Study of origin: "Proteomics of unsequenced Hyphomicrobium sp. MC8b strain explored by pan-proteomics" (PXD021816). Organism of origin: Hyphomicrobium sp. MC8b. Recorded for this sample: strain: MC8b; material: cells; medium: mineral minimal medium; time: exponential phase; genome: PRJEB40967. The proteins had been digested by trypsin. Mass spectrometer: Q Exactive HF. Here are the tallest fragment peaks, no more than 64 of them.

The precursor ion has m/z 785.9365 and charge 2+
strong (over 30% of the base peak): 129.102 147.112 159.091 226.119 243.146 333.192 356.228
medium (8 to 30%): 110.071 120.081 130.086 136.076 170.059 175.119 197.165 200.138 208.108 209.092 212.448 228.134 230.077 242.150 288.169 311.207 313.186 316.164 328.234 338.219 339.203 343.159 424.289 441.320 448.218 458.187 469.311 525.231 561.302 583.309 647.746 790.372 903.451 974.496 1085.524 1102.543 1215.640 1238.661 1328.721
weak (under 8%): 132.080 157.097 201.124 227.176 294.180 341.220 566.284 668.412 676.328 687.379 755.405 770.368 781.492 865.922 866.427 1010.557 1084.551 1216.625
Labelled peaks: 147.112 -> y1 | 333.192 -> y2 | 448.218 -> y3 | 561.302 -> y4 | 676.328 -> y5 | 790.372 -> y6 | 903.451 -> y7 | 974.496 -> y8 | 1102.543 -> y9 | 1215.640 -> y10 | 1328.721 -> y11 | 243.146 -> b2 | 356.228 -> b3 | 469.311 -> b4 | 668.412 -> b6 | 781.492 -> b7 | 1010.557 -> b9 | 1238.661 -> b11 | 129.102 -> y1-H2O | 130.086 -> y1-NH3 | 316.164 -> y2-NH3 | 1084.551 -> y9-H2O | 1085.524 -> y9-NH3 | 226.119 -> b2-NH3 | 338.219 -> b3-H2O | 339.203 -> b3-NH3 | 328.234 -> a3 | 441.320 -> a4 | 200.138 -> int. NI-CO | 227.176 -> int. II | 228.134 -> int. NI | 230.077 -> int. ND | 242.150 -> int. IQ | 313.186 -> int. IQA | 341.220 -> int. NII | 343.159 -> int. LND | 458.187 -> int. NDLD | 159.091 -> W immonium
Best candidate: KNIIQALNDLDWK (very strong)
Formula: C71H115N19O21
Monoisotopic mass: 1569.8515 Da
Neutral mass: 1569.858 Da
Residues whose order the peaks leave open: K1-N2